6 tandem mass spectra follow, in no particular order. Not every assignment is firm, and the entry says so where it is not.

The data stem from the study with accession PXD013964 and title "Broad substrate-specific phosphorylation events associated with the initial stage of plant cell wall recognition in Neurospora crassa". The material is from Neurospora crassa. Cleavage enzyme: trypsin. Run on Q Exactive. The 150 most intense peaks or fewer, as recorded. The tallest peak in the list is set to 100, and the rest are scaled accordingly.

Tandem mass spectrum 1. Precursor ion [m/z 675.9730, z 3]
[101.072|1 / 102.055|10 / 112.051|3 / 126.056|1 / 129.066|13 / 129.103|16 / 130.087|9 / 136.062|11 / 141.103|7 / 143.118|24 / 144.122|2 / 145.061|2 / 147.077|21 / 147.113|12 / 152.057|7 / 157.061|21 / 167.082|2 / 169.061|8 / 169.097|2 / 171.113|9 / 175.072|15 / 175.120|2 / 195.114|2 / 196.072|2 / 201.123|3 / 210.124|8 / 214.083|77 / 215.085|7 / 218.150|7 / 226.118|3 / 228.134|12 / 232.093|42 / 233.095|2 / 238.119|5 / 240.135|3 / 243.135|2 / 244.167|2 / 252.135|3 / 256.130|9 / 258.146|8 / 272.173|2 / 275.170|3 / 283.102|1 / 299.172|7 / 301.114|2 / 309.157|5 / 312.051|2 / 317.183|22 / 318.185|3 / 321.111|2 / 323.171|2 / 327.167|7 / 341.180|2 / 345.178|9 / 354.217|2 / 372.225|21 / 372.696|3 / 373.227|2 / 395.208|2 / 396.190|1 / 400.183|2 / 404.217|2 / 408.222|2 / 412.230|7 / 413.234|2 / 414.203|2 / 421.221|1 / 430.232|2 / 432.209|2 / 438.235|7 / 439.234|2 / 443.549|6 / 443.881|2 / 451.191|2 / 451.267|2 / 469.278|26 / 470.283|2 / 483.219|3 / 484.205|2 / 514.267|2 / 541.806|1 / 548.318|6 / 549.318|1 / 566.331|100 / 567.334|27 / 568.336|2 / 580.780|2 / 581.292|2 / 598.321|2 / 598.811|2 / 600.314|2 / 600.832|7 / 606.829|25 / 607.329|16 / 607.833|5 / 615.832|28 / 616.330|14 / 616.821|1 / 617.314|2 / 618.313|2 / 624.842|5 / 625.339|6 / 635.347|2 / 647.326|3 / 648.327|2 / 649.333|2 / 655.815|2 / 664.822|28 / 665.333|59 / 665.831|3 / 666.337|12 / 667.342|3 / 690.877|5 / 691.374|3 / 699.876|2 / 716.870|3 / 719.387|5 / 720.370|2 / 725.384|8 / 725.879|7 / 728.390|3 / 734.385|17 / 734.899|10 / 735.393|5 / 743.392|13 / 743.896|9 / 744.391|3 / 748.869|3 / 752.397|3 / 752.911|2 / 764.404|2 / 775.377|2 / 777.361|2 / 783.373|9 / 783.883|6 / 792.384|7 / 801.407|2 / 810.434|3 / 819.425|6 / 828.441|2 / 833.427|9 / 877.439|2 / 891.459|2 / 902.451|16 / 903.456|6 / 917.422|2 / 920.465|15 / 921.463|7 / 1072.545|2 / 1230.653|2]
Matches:
1) SSGLSS[Phospho]VPASRPSS[Phospho]PPPGAK, probability 80%
2) SSGLSS[Phospho]VPASRPS[Phospho]SPPPGAK, probability 15%
These differ only in where the modification sits.
Annotation for the leading candidate:
  101.072 int GA-CO
  129.066 int GA
  129.103 y1-H2O
  130.087 y1-NH3
  141.103 int PA-CO
  143.118 int GL-CO
  144.122 int GL-CO M+1
  145.061 int SG
  147.077 a2
  147.113 y1
  157.061 b2-H2O
  169.097 int PA
  171.113 int GL
  175.072 b2
  195.114 int PP
  201.123 y2-NH3
  214.083 b3-H2O
  215.085 b3-H2O M+1
  218.150 y2
  226.118 int PGA
  232.093 b3
  233.095 b3 M+1
  238.119 int PAS-H2O
  252.135 int PPG
  256.130 int PAS
  258.146 y3-NH3
  275.170 y3
  317.183 a4
  318.185 a4 M+1
  323.171 int PPGA
  327.167 b4-H2O
  345.178 b4
  354.217 y4-H2O
  372.225 y4
  373.227 y4 M+1
  404.217 a5
  412.230 int PASR
  413.234 int PASR M+1
  414.203 b5-H2O
  432.209 b5
  469.278 y5
  470.283 y5 M+1
  566.331 y6
  567.334 y6 M+1
  568.336 y6 M+2
  580.780 y11²⁺
  615.832 y13-H3PO4²⁺
  616.330 y13-H3PO4²⁺ M+1
  635.347 y7-H3PO4
  655.815 y13-H2O²⁺
  664.822 y13²⁺
  748.869 y15-H3PO4²⁺
  792.384 y16-H3PO4²⁺
  877.439 y18-H3PO4²⁺
  917.422 y9
  1230.653 y13-H3PO4

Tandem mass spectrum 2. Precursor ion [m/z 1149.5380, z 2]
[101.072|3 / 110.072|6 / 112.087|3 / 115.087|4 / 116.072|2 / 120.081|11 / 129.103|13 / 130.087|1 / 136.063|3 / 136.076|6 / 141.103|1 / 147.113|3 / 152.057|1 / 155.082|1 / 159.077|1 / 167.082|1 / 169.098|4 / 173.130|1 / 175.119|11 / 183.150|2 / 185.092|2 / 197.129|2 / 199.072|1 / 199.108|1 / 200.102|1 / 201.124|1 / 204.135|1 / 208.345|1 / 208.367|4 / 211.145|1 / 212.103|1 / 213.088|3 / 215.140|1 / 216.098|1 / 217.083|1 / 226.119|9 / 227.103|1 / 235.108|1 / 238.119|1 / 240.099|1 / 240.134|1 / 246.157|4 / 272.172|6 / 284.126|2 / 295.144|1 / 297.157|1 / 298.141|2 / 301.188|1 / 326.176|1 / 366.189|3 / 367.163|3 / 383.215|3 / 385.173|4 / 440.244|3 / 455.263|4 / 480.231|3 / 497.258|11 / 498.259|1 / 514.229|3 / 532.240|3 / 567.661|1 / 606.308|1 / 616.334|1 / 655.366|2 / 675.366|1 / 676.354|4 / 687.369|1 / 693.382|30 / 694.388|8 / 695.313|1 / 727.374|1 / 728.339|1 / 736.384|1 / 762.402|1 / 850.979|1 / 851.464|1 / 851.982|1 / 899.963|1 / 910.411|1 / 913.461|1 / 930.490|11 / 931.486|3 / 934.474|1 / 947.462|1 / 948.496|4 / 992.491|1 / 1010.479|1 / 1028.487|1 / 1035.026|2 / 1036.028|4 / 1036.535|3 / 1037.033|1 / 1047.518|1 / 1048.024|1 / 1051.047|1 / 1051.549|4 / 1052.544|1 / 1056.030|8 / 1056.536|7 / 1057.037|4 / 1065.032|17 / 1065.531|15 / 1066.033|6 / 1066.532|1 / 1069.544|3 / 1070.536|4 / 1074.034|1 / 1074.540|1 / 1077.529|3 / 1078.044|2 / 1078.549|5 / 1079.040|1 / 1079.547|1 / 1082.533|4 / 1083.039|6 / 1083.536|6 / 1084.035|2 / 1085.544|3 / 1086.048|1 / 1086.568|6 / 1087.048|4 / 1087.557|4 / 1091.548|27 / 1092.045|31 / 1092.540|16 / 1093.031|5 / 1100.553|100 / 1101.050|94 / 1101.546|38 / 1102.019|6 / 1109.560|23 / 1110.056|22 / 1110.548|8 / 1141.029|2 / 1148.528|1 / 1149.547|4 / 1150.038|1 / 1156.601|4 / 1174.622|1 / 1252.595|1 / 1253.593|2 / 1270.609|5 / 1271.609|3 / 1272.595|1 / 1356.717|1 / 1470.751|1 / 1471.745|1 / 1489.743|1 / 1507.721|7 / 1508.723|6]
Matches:
1) ESVSFYNTVSRPAS[Phospho]PVGGHRA, probability 98%
Annotation:
  110.072 Imm-H
  112.087 Imm-R-NH3
  120.081 Imm-F
  136.076 Imm-Y
  141.103 int PA-CO
  169.098 int PA
  173.130 int TV-CO
  197.129 int PV
  199.072 b2-H2O
  201.124 int TV
  216.098 int NT
  217.083 b2
  235.108 int SF
  246.157 y2
  298.141 b3-H2O
  366.189 y3-NH3
  383.215 y3
  385.173 b4-H2O
  440.244 y4
  480.231 y5-NH3
  497.258 y5
  498.259 y5 M+1
  532.240 b5-H2O
  676.354 y7-NH3
  687.369 y14-H3PO4²⁺
  693.382 y7
  694.388 y7 M+1
  695.313 b6-H2O
  762.402 y8-H3PO4
  910.411 b8-H2O
  930.490 y10-H3PO4
  931.486 y10-H3PO4 M+1
  1010.479 y10-H2O
  1028.487 y10
  1036.028 y20-H3PO4²⁺
  1036.535 y20-H3PO4²⁺ M+1
  1037.033 y20-H3PO4²⁺ M+2
  1056.030 b20-H3PO4²⁺
  1056.536 b20-H3PO4²⁺ M+1
  1057.037 b20-H3PO4²⁺ M+2
  1100.553 precursor-H3PO4²⁺
  1101.050 precursor-H3PO4²⁺ M+1
  1101.546 precursor-H3PO4²⁺ M+2
  1141.029 precursor-NH3²⁺
  1149.547 precursor²⁺
  1252.595 b11-H2O
  1253.593 b11-NH3
  1270.609 b11
  1271.609 b11 M+1
  1507.721 b14-H3PO4
  1508.723 b14-H3PO4 M+1

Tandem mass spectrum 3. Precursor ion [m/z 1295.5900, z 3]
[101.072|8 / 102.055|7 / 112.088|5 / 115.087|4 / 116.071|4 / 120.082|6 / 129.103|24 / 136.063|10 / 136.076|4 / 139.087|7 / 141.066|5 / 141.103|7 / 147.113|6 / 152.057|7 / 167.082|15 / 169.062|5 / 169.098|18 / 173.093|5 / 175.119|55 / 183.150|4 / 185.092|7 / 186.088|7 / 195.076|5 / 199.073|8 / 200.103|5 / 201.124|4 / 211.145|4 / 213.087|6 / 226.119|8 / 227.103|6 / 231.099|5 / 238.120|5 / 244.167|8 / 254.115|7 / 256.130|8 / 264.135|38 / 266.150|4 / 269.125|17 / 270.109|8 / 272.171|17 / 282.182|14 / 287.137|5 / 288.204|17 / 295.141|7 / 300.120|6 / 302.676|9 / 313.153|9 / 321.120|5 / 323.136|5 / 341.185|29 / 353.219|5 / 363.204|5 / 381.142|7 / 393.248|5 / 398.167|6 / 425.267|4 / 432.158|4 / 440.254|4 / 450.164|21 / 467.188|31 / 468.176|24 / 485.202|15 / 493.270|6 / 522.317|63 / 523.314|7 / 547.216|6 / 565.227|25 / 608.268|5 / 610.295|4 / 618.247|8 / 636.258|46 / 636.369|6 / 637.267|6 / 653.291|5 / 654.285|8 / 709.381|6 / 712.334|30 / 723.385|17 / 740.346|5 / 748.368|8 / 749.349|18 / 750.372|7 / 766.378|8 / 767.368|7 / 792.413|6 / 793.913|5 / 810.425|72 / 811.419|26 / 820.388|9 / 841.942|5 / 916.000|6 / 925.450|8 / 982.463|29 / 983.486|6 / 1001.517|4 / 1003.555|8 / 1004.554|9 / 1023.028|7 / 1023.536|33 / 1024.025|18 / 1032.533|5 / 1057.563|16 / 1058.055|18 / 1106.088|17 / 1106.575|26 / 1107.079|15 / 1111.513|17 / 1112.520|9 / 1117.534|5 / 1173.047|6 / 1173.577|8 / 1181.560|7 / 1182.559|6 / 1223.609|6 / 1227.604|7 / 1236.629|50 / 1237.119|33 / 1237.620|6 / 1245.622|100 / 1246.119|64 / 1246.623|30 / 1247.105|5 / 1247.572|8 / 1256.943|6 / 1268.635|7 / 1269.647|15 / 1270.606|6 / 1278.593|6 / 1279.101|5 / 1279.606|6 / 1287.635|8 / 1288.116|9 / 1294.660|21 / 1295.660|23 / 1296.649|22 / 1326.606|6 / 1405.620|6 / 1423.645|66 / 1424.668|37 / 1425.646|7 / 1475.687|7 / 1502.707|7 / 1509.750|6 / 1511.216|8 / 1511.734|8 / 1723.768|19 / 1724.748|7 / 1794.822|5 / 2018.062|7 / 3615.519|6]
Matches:
1) QGTES[Phospho]PALATSSTPDKPASLAAGNEPSQEGDSSNPHIR, probability 85%
Annotation:
  101.072 a1
  102.055 Imm-E
  112.088 Imm-R-NH3
  169.062 b2-NH3
  175.119 y1
  186.088 b2
  200.103 int AAG
  238.120 int PAS-H2O
  256.130 int PAS
  269.125 b3-H2O
  270.109 b3-NH3
  282.182 int PAL
  287.137 b3
  288.204 y2
  295.141 int PSQ-H2O
  313.153 int PSQ
  341.185 int PDK
  353.219 int PALA
  398.167 b4-H2O
  425.267 y3
  440.254 int PASLA
  485.202 b5-H3PO4
  522.317 y4
  636.369 y5
  653.291 b7-H3PO4
  712.334 y13²⁺
  723.385 y6
  766.378 b8-H3PO4
  792.413 y7-H2O
  810.425 y7
  925.450 y8
  982.463 y9
  1032.533 b22-H3PO4²⁺
  1111.513 y10
  1112.520 y10 M+1
  1117.534 y22²⁺
  1173.047 y23-NH3²⁺
  1181.560 y23²⁺
  1278.593 y25-H2O²⁺
  1279.101 y25-H2O²⁺ M+1
  1279.606 y25-H2O²⁺ M+2
  1287.635 y25²⁺
  1326.606 y12
  1423.645 y13
  1425.646 b15-H3PO4
  1475.687 y29²⁺
  1502.707 y30-NH3²⁺
  1511.216 y30²⁺
  1723.768 y16
  1794.822 y17

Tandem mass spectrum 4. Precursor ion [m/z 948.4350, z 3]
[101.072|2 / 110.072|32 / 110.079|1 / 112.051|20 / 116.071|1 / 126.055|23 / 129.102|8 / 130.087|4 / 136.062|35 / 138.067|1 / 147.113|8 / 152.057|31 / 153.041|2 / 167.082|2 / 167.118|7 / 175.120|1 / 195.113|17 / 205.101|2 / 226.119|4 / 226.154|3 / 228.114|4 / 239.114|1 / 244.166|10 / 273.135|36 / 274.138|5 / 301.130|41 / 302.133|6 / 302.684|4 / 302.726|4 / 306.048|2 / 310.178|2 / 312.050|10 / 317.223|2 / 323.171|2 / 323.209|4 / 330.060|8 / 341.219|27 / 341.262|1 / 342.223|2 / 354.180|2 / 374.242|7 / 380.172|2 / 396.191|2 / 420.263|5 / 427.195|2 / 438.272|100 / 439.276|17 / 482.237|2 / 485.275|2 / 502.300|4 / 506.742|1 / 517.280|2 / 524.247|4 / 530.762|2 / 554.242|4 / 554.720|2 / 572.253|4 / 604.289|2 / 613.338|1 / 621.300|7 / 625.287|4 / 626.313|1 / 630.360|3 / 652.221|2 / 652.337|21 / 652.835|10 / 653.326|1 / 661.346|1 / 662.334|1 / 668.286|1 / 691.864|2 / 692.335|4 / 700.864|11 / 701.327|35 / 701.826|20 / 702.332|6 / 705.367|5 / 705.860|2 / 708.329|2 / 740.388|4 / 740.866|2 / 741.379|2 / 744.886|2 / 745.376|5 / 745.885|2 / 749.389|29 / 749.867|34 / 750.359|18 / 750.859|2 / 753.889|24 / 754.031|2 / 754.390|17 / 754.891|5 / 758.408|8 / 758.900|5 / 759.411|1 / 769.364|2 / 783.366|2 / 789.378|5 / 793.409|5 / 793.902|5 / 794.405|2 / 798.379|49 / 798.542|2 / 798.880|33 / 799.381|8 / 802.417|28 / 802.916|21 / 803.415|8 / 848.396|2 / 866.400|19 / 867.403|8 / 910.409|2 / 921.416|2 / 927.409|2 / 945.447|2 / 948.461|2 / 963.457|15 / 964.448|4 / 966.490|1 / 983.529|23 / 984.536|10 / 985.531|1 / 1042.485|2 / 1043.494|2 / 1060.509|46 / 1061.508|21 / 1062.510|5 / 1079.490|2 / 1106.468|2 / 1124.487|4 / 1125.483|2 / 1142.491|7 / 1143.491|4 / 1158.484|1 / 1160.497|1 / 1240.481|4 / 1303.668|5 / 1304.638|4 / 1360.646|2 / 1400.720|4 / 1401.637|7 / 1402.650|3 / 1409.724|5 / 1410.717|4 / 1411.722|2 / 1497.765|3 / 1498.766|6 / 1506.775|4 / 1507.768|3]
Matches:
1) T[Phospho]MTHTATSNTNPPPSNQPQQQQGGIK, probability 40%
2) TMTHTAT[Phospho]SNTNPPPSNQPQQQQGGIK, probability 20%
3) TMTHTATS[Phospho]NTNPPPSNQPQQQQGGIK, probability 15%
4) TMTHTATSNT[Phospho]NPPPSNQPQQQQGGIK, probability 10%
These differ only in where the modification sits.
Annotation for the leading candidate:
  101.072 Imm-Q
  110.072 Imm-H
  129.102 y1-H2O
  130.087 y1-NH3
  147.113 y1
  317.223 y3
  374.242 y4
  485.275 y5-NH3
  502.300 y5
  554.242 b5-H3PO4
  554.720 b10-H2O²⁺
  613.338 y6-NH3
  625.287 b6-H3PO4
  630.360 y6
  652.221 b5
  705.367 y13²⁺
  744.886 y14-H2O²⁺
  745.376 y14-NH3²⁺
  753.889 y14²⁺
  754.390 y14²⁺ M+1
  754.891 y14²⁺ M+2
  758.408 y7
  759.411 y7 M+1
  793.409 y15-H2O²⁺
  793.902 y15-NH3²⁺
  794.405 y15-NH3²⁺ M+1
  802.417 y15²⁺
  802.916 y15²⁺ M+1
  803.415 y15²⁺ M+2
  927.409 b9-H3PO4
  983.529 y9
  984.536 y9 M+1
  985.531 y9 M+2
  1142.491 b11-H3PO4
  1143.491 b11-H3PO4 M+1
  1240.481 b11
  1409.724 y13
  1410.717 y13 M+1
  1411.722 y13 M+2
  1506.775 y14
  1507.768 y14 M+1

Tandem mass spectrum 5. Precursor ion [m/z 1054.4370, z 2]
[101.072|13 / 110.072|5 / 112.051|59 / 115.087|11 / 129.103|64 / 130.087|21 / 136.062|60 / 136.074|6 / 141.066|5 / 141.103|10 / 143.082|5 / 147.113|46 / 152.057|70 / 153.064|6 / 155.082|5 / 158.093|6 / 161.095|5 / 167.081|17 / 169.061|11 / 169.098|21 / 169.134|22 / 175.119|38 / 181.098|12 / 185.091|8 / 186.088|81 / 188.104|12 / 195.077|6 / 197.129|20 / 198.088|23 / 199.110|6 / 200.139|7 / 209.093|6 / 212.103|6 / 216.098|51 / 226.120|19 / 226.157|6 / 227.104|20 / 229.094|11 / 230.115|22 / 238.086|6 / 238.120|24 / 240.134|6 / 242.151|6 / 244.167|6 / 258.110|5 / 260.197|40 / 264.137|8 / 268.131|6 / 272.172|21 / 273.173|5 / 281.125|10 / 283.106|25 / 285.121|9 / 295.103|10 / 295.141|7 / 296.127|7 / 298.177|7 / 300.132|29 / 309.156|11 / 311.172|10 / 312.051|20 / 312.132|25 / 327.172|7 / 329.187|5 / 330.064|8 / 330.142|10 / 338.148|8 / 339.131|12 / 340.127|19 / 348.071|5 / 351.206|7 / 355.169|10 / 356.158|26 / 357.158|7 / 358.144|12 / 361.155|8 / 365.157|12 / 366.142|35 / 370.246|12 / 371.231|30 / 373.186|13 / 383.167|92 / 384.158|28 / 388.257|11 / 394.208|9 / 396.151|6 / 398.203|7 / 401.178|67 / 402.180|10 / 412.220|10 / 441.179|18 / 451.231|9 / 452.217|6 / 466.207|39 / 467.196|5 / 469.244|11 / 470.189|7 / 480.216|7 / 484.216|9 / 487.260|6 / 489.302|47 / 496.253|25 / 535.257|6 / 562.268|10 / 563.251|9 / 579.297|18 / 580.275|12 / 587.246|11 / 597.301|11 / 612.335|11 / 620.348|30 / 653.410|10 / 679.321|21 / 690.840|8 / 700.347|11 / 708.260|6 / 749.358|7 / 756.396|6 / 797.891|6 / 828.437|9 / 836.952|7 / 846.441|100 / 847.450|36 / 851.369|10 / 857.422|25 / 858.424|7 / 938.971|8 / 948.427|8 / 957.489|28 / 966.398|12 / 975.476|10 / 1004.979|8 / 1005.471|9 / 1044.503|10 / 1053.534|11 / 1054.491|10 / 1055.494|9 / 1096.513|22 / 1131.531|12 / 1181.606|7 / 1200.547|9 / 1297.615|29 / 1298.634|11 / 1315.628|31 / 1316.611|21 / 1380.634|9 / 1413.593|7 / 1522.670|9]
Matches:
1) ANNTIT[Phospho]PSSS[Phospho]EPEMTQIK, probability 70%
2) ANNTIT[Phospho]PSS[Phospho]SEPEMTQIK, probability 20%
3) ANNTIT[Phospho]PS[Phospho]SSEPEMTQIK, probability 5%
These differ only in where the modification sits.
Annotation for the leading candidate:
  101.072 Imm-Q
  129.103 y1-H2O
  130.087 y1-NH3
  147.113 y1
  158.093 a2
  169.061 b2-NH3
  186.088 b2
  260.197 y2
  283.106 b3-NH3
  300.132 b3
  312.132 int NNT-H2O
  330.142 int NNT
  358.144 int PEM
  361.155 int MTQ
  370.246 y3-H2O
  371.231 y3-NH3
  373.186 a4
  383.167 b4-H2O
  384.158 b4-NH3
  388.257 y3
  396.151 int TIT[Phospho]
  401.178 b4
  402.180 b4 M+1
  489.302 y4
  496.253 b5-H2O
  597.301 b6-H3PO4
  620.348 y5
  828.437 y7-H2O
  846.441 y7
  847.450 y7 M+1
  966.398 b9
  975.476 y8
  1044.503 y9-H3PO4
  1131.531 y10-H3PO4
  1315.628 y12-H3PO4
  1413.593 y12

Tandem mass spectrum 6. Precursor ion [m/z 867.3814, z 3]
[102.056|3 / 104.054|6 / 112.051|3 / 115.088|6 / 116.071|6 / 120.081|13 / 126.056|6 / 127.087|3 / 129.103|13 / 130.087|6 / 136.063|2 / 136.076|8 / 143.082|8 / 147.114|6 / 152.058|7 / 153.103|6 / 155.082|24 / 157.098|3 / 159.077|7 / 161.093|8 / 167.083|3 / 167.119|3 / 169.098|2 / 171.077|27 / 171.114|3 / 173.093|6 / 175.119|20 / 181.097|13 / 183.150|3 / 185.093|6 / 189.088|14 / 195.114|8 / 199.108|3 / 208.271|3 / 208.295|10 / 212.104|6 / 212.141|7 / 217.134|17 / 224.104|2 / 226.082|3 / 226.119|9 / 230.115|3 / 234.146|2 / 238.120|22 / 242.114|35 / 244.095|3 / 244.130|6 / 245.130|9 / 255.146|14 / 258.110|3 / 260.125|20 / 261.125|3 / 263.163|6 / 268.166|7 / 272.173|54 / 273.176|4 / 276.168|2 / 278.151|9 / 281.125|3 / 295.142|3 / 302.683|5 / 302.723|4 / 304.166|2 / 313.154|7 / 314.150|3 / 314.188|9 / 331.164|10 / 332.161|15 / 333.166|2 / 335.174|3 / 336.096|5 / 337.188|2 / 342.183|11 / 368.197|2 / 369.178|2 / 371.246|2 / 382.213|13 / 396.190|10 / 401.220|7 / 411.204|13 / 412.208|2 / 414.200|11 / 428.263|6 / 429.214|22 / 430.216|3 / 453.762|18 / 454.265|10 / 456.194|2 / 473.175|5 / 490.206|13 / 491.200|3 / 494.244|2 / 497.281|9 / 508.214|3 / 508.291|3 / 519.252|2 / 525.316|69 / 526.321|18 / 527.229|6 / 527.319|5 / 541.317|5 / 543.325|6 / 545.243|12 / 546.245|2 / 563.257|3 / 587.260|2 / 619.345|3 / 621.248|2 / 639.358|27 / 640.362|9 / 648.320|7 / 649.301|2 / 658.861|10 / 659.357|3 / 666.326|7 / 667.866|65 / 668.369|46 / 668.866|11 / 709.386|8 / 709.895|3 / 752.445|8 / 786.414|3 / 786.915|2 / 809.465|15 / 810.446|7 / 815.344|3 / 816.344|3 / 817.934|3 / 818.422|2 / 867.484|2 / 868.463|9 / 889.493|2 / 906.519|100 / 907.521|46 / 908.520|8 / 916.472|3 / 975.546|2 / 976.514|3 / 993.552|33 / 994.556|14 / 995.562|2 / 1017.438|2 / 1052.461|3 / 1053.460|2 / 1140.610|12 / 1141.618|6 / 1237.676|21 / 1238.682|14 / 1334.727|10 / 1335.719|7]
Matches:
1) TSAATMSS[Phospho]NPGT[Phospho]PPFSPGLNPGVPR, probability 50%
2) TSAATMS[Phospho]SNPGT[Phospho]PPFSPGLNPGVPR, probability 35%
3) TSAAT[Phospho]MSSNPGT[Phospho]PPFSPGLNPGVPR, probability 10%
These differ only in where the modification sits.
Annotation for the leading candidate:
  104.054 Imm-M
  115.088 int AA-CO
  120.081 Imm-F
  127.087 int PG-CO
  129.103 int GV-CO
  143.082 int AA
  155.082 int PG
  157.098 int GV
  159.077 int SA
  161.093 a2
  167.083 int SP-H2O
  167.119 int PP-CO
  171.077 b2-H2O
  171.114 int GL
  173.093 int AT
  175.119 y1
  185.093 int SP
  189.088 b2
  195.114 int PP
  212.104 int NP
  217.134 int PF-CO
  226.119 int AAT-H2O
  230.115 int SAA
  242.114 b3-H2O
  244.130 int AAT
  245.130 int PF
  255.146 y2-NH3
  260.125 b3
  263.163 y5²⁺
  268.166 int PGL
  272.173 y2
  273.176 y2 M+1
  313.154 b4-H2O
  314.150 int PFS-H2O
  331.164 b4
  332.161 int PFS
  333.166 int PFS M+1
  336.096 int PGT[Phospho]
  342.183 int PPF
  368.197 int NPGV
  371.246 y3
  382.213 int PGLN
  414.200 b5-H2O
  428.263 y4
  429.214 int PPFS
  430.216 int PPFS M+1
  453.762 y9²⁺
  454.265 y9²⁺ M+1
  497.281 y10²⁺
  508.291 y5-NH3
  525.316 y5
  526.321 y5 M+1
  545.243 b6-H2O
  546.245 b6-H2O M+1
  563.257 b6
  619.345 y12²⁺
  639.358 y6
  640.362 y6 M+1
  658.861 y13-H2O²⁺
  659.357 y13-H2O²⁺ M+1
  667.866 y13²⁺
  668.369 y13²⁺ M+1
  668.866 y13²⁺ M+2
  709.386 y14-H3PO4²⁺
  752.445 y7
  809.465 y8
  889.493 y9-NH3
  906.519 y9
  907.521 y9 M+1
  908.520 y9 M+2
  975.546 y10-H2O
  993.552 y10
  994.556 y10 M+1
  995.562 y10 M+2
  1140.610 y11
  1141.618 y11 M+1
  1237.676 y12
  1238.682 y12 M+1
  1334.727 y13
  1335.719 y13 M+1